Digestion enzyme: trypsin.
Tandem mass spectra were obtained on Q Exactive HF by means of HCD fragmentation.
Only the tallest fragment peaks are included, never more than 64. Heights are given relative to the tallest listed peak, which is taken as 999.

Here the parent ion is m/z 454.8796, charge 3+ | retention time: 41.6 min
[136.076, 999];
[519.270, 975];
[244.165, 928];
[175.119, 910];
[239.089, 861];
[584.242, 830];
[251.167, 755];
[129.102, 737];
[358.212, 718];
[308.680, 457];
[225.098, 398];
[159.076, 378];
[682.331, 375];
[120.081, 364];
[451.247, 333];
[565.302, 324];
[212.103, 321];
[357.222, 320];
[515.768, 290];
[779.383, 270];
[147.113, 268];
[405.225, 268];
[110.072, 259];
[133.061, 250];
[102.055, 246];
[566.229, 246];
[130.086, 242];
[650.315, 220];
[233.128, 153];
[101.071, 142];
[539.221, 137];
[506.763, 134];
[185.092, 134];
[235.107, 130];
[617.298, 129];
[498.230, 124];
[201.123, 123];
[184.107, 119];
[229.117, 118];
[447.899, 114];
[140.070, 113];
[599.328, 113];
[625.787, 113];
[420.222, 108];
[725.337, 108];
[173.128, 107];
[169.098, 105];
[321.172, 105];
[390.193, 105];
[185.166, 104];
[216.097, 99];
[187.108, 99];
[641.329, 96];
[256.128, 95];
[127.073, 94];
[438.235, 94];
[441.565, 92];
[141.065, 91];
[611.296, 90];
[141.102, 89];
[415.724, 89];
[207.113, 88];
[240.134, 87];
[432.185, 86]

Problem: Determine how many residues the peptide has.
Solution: Number of residues: 12.

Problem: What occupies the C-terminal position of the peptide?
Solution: R, arginine.

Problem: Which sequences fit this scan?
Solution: SHGSTNPYNMVR (confidence 0.99)

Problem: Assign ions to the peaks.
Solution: y1 (175.119) | y3 (405.225) | y4 (519.270) | y5 (682.331) | y6 (779.383) | y6^2 (390.193) | b2 (225.098) | b6 (584.242) | b6-H2O (566.229) | imm H (110.072) | imm Y (136.076)

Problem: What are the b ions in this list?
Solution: b2 and b6.

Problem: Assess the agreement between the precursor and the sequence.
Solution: The error is +1.7 ppm, given a calculated m/z of 454.8788.

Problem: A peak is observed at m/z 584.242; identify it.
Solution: The signal at m/z 584.242 is annotated b6: the first 6 residues (SHGSTN), charge 1+.

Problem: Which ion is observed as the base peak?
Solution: Assignment for m/z 136.076: imm Y, i.e. the immonium ion of tyrosine.